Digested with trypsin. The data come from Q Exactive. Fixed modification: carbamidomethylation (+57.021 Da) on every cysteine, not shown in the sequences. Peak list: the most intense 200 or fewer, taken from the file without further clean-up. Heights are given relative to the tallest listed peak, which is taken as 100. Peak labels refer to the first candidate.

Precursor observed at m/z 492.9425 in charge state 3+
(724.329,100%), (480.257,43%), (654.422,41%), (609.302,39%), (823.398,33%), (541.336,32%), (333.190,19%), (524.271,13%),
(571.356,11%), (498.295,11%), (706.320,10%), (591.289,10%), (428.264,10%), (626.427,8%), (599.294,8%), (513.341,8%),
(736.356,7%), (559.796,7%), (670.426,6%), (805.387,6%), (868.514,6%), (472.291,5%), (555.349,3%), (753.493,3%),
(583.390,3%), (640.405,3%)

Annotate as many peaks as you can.
333.190	y3 +TGR
480.257	y4 +F
609.302	y5 +E
724.329	y6 +D
823.398	y7 +V
541.336	b5
654.422	b6 +I
753.493	b7 +V
868.514	b8 +D
591.289	y5-H2O
706.320	y6-H2O
805.387	y7-H2O
513.341	a5
626.427	a6

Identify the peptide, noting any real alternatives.
AKEVLIVDEFTGR
Match probability: 0.99
Close rivals: none in contention